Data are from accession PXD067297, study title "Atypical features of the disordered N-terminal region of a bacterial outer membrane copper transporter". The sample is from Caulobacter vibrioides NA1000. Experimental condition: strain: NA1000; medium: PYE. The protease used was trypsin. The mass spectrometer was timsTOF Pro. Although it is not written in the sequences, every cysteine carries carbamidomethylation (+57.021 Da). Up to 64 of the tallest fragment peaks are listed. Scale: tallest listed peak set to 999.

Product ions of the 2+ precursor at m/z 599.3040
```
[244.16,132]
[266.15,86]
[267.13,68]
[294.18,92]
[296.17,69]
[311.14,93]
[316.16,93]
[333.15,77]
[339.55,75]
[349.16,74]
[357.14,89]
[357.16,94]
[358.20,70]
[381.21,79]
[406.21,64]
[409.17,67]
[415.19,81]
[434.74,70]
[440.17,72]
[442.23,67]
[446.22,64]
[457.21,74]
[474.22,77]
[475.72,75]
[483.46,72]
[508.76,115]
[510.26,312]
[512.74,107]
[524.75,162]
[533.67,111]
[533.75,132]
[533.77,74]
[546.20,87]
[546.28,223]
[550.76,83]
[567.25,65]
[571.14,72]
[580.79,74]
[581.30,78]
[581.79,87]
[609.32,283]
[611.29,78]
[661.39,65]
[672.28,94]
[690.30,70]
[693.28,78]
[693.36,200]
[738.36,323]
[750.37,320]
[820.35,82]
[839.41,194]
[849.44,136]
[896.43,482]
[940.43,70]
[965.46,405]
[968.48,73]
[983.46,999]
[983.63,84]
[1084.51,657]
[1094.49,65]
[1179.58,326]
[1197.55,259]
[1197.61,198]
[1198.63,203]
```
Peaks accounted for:
  294.18 y_2 +FK
  381.21 y_3 +S
  510.26 y_4 +E
  609.32 y_5 +V
  738.36 y_6 +E
  839.41 y_7 +T
  896.43 y_8 +G
  983.46 y_9 +S
  1084.51 y_10 +T
  965.46 y_9-18
  533.75 y_10-18^2
  442.23 b_5-18
Candidate sequences:
#1 LTSGTEVESFK, probability 0.99
Calculated mass: 1196.5925 Da
Error: +0.8 ppm
Intensity explained: 42%
Backbone bonds with an ion: 9 of 10
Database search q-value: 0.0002
Protein: Tat pathway signal sequence domain protein (CCNA_01424, A0A0H3C6H8)
Organism: Caulobacter vibrioides